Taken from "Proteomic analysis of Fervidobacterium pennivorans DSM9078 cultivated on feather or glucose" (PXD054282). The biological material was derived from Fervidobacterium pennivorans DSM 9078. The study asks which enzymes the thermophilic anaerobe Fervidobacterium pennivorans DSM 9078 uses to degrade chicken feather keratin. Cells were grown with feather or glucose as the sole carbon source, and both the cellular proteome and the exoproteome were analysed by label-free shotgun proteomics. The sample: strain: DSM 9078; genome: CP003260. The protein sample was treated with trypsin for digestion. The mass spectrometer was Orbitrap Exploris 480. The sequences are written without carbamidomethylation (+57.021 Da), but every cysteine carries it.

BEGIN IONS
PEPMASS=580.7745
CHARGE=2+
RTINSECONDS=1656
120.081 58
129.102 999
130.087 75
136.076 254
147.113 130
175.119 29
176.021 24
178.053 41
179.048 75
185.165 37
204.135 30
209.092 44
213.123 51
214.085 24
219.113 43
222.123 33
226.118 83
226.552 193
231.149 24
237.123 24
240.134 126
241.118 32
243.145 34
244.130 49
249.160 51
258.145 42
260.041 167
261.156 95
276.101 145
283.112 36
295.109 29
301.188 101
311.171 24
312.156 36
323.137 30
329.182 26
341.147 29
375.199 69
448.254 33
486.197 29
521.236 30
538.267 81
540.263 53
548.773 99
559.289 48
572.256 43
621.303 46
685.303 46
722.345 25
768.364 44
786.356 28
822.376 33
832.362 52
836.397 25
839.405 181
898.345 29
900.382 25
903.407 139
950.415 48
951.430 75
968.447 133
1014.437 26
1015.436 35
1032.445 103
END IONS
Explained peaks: 147.113 (y_1 +K) | 261.156 (y_2 +N) | 375.199 (y_3 +N) | 538.267 (y_4 +Y) | 685.303 (y_5 +M(ox)) | 832.362 (y_6 +F) | 903.407 (y_7 +A) | 1032.445 (y_8 +E) | 258.145 (b_2 +KE) | 329.182 (b_3 +A) | 786.356 (b_6 +FM(ox)Y) | 900.382 (b_7 +N) | 1014.437 (b_8 +N) | 129.102 (y_1-H2O) | 130.087 (y_1-NH3) | 243.145 (y_2-H2O) | 244.130 (y_2-NH3) | 521.236 (y_4-NH3) | 621.303 (y_5-CH4SO) | 768.364 (y_6-CH4SO) | 839.405 (y_7-CH4SO) | 968.447 (y_8-CH4SO) | 240.134 (b_2-H2O) | 241.118 (b_2-NH3) | 311.171 (b_3-H2O) | 312.156 (b_3-NH3) | 559.289 (b_5-CH4SO) | 836.397 (b_7-CH4SO) | 301.188 (a_3) | 548.773 (parent-CH4SO++) | 572.256 (parent-NH3++) | 120.081 (F immonium) | 136.076 (Y immonium)
Sequence: KEAFM(ox)YNNK (prob. 99%)
Mods: oxidation on M5
Elemental formula: C51H77N13O16S
Monoisotopic mass: 1159.5332 Da
Error: +1.1 ppm
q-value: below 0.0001
Source protein: ABC-type sugar transport system, periplasmic component (Ferpe_0452, H9UAP9)
Residues: 116-124
Specificity: one end was not made by the enzyme